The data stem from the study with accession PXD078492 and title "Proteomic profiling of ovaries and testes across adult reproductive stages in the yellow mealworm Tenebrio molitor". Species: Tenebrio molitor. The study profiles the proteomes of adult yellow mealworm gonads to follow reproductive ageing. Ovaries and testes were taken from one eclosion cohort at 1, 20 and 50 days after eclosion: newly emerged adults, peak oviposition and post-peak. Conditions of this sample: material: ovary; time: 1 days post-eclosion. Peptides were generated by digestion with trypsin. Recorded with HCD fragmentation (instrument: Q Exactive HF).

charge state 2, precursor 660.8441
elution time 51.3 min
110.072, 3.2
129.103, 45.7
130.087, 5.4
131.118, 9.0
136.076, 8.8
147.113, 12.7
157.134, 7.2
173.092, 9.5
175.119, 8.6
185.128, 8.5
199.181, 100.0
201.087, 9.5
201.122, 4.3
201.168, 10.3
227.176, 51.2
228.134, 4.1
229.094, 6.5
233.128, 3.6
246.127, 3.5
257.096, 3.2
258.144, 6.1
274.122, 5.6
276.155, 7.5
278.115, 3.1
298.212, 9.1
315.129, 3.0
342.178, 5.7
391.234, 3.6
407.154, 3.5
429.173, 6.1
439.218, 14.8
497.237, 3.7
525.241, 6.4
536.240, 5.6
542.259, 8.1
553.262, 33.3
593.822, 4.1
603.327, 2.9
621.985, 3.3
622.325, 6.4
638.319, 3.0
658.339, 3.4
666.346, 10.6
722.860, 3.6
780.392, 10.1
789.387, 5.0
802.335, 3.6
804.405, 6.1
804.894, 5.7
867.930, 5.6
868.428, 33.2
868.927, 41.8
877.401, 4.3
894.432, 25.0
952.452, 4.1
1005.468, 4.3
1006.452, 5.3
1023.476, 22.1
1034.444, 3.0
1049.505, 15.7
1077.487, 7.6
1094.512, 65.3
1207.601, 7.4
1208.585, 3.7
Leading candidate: LLAENNINYEK
How sure: 0.99
Other candidates: n/a
Formula: C58H93N15O20; Error: +1.1 ppm; Matched intensity: 70%; Cleavages seen: 10 of 10; Precursor neutral mass: 1319.674 Da; Residues the ladder does not order: none
Interpreted peaks:
110.072, 3.2 <none>
129.103, 45.7 <y(1)-H2O>
130.087, 5.4 <y(1)-NH3>
131.118, 9.0 <none>
136.076, 8.8 <immonium Y>
147.113, 12.7 <y(1)>
157.134, 7.2 <int. LA-CO>
173.092, 9.5 <int. AE-CO>
175.119, 8.6 <none>
185.128, 8.5 <int. LA>
199.181, 100.0 <a(2)>
201.087, 9.5 <int. AE>
201.122, 4.3 <none>
201.168, 10.3 <none>
227.176, 51.2 <b(2)>
228.134, 4.1 <int. NI>
229.094, 6.5 <int. NN>
233.128, 3.6 <none>
246.127, 3.5 <none>
257.096, 3.2 <none>
258.144, 6.1 <y(2)-H2O>
274.122, 5.6 <none>
276.155, 7.5 <y(2)>
278.115, 3.1 <int. NY>
298.212, 9.1 <b(3)>
315.129, 3.0 <int. AEN>
342.178, 5.7 <int. NNI>
391.234, 3.6 <none>
407.154, 3.5 <int. NYE>
429.173, 6.1 <int. AENN>
439.218, 14.8 <y(3)>
497.237, 3.7 <none>
525.241, 6.4 <none>
536.240, 5.6 <y(4)-NH3>
542.259, 8.1 <none>
553.262, 33.3 <y(4)>
593.822, 4.1 <none>
603.327, 2.9 <none>
621.985, 3.3 <none>
622.325, 6.4 <none>
638.319, 3.0 <b(6)-NH3>
658.339, 3.4 <none>
666.346, 10.6 <y(5)>
722.860, 3.6 <none>
780.392, 10.1 <y(6)>
789.387, 5.0 <none>
802.335, 3.6 <none>
804.405, 6.1 <none>
804.894, 5.7 <none>
867.930, 5.6 <none>
868.428, 33.2 <none>
868.927, 41.8 <none>
877.401, 4.3 <y(7)-NH3>
894.432, 25.0 <y(7)>
952.452, 4.1 <none>
1005.468, 4.3 <y(8)-H2O>
1006.452, 5.3 <y(8)-NH3>
1023.476, 22.1 <y(8)>
1034.444, 3.0 <none>
1049.505, 15.7 <none>
1077.487, 7.6 <y(9)-NH3>
1094.512, 65.3 <y(9)>
1207.601, 7.4 <y(10)>
1208.585, 3.7 <none>
Another precursor seems to contribute: IC(cam)PYADAFTHK [z=2] - b(2) 274.122, y(5) 603.327, y(7) 789.387, y(8) 952.452, y(9) 1049.505